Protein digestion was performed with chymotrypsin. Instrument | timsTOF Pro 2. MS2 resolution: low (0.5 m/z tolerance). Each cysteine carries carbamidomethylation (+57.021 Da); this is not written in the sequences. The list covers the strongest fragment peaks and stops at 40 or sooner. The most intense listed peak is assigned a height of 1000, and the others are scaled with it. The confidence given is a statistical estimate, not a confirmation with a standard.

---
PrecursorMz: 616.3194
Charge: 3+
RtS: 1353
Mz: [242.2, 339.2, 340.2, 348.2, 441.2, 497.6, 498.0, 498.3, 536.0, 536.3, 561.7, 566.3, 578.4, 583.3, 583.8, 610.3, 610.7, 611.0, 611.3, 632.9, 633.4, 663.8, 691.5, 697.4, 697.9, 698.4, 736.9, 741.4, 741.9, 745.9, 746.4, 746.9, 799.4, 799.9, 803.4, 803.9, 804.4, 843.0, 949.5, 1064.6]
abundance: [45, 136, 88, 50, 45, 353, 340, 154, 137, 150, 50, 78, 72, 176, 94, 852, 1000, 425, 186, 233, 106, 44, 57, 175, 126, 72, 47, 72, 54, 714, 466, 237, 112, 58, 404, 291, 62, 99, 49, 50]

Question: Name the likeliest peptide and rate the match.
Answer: QIDPEVTDEEIKKRF 99%

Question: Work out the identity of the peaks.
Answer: {"b2": 242.2, "b3-H2O": 339.2, "y12+++": 497.6, "y13+++": 536.3, "b5-NH3": 566.3, "y4": 578.4, "b5 or y9++": 583.3, "parent-H2O+++": 610.7, "y10++": 632.9, "y5": 691.5, "y11++": 697.4, "y12-H2O++": 736.9, "y12++": 745.9, "y13++": 803.4, "y7": 949.5, "y8": 1064.6}

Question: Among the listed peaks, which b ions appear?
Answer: b2.

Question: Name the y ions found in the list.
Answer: y4, y5, y7, y8, y10, y11, y12 and y13.

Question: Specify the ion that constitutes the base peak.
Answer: You are looking at parent-H2O+++ at m/z 610.7, which corresponds to the whole peptide after loss of water.